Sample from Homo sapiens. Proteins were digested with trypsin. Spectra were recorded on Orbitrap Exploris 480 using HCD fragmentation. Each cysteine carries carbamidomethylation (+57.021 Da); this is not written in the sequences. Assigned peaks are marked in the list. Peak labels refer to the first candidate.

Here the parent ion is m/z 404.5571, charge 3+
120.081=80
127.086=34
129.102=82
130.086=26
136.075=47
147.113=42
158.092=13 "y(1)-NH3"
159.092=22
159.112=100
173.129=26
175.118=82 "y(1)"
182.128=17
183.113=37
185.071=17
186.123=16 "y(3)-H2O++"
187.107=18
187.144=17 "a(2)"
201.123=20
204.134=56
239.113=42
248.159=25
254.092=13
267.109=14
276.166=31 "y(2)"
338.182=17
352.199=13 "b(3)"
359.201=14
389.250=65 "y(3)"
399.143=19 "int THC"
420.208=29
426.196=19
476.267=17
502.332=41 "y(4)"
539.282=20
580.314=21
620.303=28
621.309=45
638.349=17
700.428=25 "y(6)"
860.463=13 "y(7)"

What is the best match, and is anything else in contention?
* ITHCPTLLTR	confident

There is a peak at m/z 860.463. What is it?
The peak at m/z 860.463 is assigned to y(7), which represents the last 7 residues (CPTLLTR), charge 1+.

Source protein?
Structural maintenance of chromosomes flexible hinge domain-containing protein 1 (SMCHD1, A6NHR9), residues 1853 to 1862.

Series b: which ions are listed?
b3.